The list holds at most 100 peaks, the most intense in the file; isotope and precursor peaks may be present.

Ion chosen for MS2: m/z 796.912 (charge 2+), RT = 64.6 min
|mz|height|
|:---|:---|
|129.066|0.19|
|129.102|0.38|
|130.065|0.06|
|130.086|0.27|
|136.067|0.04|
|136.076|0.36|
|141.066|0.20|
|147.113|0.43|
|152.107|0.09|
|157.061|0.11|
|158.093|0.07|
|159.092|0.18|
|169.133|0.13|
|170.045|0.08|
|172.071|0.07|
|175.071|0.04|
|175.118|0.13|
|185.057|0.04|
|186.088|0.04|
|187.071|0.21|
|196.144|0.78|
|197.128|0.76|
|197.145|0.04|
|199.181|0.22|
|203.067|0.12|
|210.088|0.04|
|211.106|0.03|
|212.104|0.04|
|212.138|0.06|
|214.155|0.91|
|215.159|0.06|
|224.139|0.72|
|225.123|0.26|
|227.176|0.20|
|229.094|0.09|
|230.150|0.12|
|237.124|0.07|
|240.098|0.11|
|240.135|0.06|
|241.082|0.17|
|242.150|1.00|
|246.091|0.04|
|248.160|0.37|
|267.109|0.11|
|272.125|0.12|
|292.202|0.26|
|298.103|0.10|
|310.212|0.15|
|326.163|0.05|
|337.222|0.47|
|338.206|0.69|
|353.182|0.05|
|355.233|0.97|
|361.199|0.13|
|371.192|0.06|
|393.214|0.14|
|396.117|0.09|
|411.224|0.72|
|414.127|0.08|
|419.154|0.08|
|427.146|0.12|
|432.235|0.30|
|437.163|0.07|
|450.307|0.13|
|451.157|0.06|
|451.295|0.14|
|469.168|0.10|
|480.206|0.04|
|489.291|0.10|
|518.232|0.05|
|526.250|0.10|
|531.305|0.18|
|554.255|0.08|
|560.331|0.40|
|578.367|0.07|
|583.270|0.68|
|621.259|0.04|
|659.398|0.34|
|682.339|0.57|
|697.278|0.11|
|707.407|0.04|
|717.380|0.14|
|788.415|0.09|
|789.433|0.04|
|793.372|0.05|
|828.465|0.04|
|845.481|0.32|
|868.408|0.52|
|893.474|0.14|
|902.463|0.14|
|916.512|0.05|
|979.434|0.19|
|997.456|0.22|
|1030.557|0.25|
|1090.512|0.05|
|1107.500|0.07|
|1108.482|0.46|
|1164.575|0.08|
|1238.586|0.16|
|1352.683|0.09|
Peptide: QLLLQEGEVGDYTK 0.70; QLILQEGEVGDYTK 0.30
I/L variants: identical fragment masses.
Neutral mass: 1591.809 Da
Peak annotations (best match):
147.113,y1 +K
248.160,y2 +T
411.224,y3 +Y
526.250,y4 +D
583.270,y5 +G
682.339,y6 +V
868.408,y8 +GE
1238.586,y11 +LQE
242.150,b2 +QL
355.233,b3 +L
129.102,y1-H2O
130.086,y1-NH3
230.150,y2-H2O
393.214,y3-H2O
793.372,y7-H2O
979.434,y9-H2O
1107.500,y10-H2O
1108.482,y10-NH3
554.255,y10-H2O(2+)
224.139,b2-H2O
225.123,b2-NH3
337.222,b3-H2O
338.206,b3-NH3
450.307,b4-H2O
451.295,b4-NH3
578.367,b5-H2O
707.407,b6-H2O
893.474,b8-H2O
214.155,a2
187.071,int. EG
199.181,int. LL-CO
227.176,int. LL
272.125,int. VGD
353.182,int. LQE-H2O
371.192,int. LQE
437.163,int. GDYT
136.076,imm. Y
215.159,a2 isotope

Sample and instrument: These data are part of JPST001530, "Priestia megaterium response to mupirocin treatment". organism=Priestia megaterium NBRC 15308 = ATCC 14581. The study examines the expression of two isoleucyl-tRNA synthetase genes (ileS1, constitutive; ileS2, stress-induced and conferring mupirocin resistance) in Priestia megaterium. Cells were grown under control conditions and with mupirocin, and their proteomes were analysed. Recorded for this sample: strain: NBRC 15308 (ATCC 14581). Peptides were generated by digestion with trypsin. Mass spectrometer: Q Exactive.